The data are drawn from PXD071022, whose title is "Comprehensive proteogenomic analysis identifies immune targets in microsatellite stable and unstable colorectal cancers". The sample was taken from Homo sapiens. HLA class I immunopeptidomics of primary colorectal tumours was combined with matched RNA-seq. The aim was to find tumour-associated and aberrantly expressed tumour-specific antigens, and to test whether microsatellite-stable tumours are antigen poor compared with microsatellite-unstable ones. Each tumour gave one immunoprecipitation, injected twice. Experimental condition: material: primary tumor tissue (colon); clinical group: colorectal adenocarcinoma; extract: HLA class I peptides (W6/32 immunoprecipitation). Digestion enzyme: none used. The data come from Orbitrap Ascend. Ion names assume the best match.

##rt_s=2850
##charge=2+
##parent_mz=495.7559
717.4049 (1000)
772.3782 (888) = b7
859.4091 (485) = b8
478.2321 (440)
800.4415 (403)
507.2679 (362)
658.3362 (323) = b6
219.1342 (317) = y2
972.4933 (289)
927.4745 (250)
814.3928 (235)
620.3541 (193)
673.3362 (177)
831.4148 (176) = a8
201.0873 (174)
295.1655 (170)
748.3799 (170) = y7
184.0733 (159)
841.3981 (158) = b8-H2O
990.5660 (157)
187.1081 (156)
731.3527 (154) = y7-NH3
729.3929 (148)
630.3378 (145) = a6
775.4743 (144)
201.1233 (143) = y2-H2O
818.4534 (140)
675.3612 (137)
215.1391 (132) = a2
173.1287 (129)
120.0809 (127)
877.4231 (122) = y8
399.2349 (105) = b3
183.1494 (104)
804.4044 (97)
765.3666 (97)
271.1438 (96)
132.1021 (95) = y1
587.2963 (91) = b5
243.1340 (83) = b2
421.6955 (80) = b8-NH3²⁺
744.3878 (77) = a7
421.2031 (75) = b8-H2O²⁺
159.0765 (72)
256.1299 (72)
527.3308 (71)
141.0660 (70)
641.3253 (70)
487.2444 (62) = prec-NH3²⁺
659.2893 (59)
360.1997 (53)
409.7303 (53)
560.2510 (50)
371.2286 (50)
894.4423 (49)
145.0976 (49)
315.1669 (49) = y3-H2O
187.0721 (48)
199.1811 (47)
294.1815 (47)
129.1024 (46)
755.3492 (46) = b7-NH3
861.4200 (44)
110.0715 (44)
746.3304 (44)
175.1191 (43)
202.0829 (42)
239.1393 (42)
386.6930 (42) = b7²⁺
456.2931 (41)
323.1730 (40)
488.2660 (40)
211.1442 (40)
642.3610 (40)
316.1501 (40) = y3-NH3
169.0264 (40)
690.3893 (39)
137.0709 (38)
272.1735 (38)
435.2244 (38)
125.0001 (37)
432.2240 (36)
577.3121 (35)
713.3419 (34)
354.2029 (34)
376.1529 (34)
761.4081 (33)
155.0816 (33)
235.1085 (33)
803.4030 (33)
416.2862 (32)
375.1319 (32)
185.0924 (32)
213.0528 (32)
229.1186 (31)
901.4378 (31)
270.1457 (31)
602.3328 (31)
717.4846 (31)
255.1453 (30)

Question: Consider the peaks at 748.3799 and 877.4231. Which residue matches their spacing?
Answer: The two peaks differ by 129.0432; this matches glutamate (E), residue mass 129.0426.

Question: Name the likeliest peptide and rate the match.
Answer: LERMGANSL (99%)

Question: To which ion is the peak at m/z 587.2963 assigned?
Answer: The m/z 587.2963 peak is b5, meaning the first 5 residues (LERMG), charge 1+.

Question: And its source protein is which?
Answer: Heterogeneous nuclear ribonucleoprotein M (HNRNPM, P52272), residues 568 to 576.